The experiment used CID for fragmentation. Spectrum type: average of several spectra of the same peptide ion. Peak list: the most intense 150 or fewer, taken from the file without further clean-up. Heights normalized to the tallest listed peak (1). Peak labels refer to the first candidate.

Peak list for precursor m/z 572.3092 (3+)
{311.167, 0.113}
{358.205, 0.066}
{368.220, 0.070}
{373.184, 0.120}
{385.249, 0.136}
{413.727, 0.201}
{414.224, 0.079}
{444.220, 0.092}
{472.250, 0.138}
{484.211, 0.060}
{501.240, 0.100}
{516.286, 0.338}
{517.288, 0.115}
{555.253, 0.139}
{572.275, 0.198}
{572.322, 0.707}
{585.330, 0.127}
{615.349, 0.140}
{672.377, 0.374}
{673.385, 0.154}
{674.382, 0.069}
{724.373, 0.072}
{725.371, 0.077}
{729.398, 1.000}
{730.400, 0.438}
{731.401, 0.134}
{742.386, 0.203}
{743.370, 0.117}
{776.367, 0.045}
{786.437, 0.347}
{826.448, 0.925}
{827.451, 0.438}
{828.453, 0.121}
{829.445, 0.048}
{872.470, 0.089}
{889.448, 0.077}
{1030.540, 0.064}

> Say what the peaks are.
- 385.249: y3 +PLR
- 516.286: y4 +M
- 615.349: y5 +V
- 672.377: y6 +G
- 729.398: y7 +G
- 826.448: y8 +P
- 413.727: y8^2
- 1030.540: y10 +GF
- 373.184: b3 +QML
- 501.240: b4 +Q
- 742.386: b7 +ALG
- 889.448: b8 +F
- 368.220: y3-NH3
- 484.211: b4-NH3
- 555.253: b5-NH3
- 724.373: b7-H2O
- 311.167: int PGGV
- 444.220: int MLQA
- 414.224: y8^2 13C
- 517.288: y4 13C
- 673.385: y6 13C
- 674.382: y6 13C2
- 730.400: y7 13C
- 731.401: y7 13C2
- 827.451: y8 13C
- 828.453: y8 13C2
- 829.445: y8 13C3

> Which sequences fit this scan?
QMLQALGFPGGVMPLR
Estimated probability: 99%

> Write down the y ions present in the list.
y3, y4, y5, y6, y7, y8 and y10.

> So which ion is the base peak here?
The annotation at m/z 729.398 is y7, which stands for the last 7 residues (GGVMPLR), charge 1+.

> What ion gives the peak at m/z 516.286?
The peak at m/z 516.286 belongs to y4, i.e. the last 4 residues (MPLR), charge 1+.